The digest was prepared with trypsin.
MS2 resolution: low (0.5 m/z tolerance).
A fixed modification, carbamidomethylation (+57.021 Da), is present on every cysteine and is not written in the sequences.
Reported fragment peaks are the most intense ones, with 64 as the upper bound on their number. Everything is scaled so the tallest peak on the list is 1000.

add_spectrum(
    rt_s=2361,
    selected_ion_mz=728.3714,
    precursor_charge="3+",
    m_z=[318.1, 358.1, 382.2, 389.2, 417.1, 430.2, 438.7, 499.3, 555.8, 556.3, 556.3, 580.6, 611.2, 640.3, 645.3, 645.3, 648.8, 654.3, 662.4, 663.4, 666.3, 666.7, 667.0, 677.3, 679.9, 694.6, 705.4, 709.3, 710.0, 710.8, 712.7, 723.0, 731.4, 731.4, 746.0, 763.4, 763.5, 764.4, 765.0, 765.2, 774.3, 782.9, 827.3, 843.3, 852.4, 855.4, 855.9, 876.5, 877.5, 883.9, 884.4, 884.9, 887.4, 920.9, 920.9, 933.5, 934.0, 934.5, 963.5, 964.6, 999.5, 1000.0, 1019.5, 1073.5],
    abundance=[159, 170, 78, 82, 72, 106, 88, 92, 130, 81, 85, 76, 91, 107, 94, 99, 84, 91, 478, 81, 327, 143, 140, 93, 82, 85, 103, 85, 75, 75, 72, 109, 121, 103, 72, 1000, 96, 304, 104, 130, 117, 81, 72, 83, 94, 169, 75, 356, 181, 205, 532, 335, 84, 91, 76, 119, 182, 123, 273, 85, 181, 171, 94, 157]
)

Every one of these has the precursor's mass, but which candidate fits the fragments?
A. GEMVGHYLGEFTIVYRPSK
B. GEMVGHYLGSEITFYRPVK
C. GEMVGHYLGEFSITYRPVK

Select C (GEMVGHYLGEFSITYRPVK).

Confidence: firm
Assigned peaks: 499.3: y4, 662.4: y5, 763.4: y6, 382.2: y6^2, 876.5: y7, 438.7: y7^2, 963.5: y8, 555.8: y9^2, 648.8: y11^2, 705.4: y12^2, 855.4: y14^2, 884.4: y15^2, 934.0: y16^2, 999.5: y17^2, 666.3: y17^3, 318.1: b3, 417.1: b4, 611.2: b6, 774.3: b7, 887.4: b8, 1073.5: b10, 654.3: b12^2, 710.8: b13^2, 843.3: b15^2, 920.9: b16^2, 1019.5: b18^2, 389.2: a4, 645.3: b12-H2O^2 or y5-NH3, 663.4: y5 isotope, 877.5: y7 isotope, 964.6: y8 isotope